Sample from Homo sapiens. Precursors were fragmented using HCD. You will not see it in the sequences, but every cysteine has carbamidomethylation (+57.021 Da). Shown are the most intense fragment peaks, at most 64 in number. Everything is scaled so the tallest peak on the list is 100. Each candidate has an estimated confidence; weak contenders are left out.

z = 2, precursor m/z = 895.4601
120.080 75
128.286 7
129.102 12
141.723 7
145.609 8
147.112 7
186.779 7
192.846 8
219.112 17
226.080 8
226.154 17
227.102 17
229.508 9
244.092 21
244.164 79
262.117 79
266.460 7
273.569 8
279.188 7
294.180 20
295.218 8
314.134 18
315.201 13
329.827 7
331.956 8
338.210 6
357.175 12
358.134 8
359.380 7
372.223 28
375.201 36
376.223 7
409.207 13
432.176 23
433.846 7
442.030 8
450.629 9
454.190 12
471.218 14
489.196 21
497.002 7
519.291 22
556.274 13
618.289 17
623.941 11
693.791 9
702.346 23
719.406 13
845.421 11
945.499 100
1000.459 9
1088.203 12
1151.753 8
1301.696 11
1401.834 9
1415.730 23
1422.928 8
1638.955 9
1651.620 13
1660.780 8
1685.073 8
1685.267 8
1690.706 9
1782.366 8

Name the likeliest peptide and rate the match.
[Carbamyl]-AFLNENLPESIFGAPK 0.99

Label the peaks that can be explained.
- imm F, 120.080
- y_1-H2O, 129.102
- y_1, 147.112
- internal NE-H2O, 226.080
- y_2-H2O, 226.154
- internal PE, 227.102
- internal NE, 244.092
- y_2, 244.164
- b_2, 262.117
- internal PES, 314.134
- y_3, 315.201
- internal LNE, 357.175
- internal NEN, 358.134
- y_4, 372.223
- b_3, 375.201
- internal LNEN, 471.218
- y_5, 519.291
- b_5, 618.289
- y_7, 719.406
- b_7, 845.421
- y_9, 945.499
- y_13, 1415.730

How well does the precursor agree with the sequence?
Since the calculated m/z is 895.4596, the error works out to +0.6 ppm.

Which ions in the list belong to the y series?
y1, y2, y3, y4, y5, y7, y9 and y13.

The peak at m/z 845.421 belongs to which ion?
m/z: 845.421 | Ion: b_7 | Description: the first 7 residues (AFLNENL), charge 1+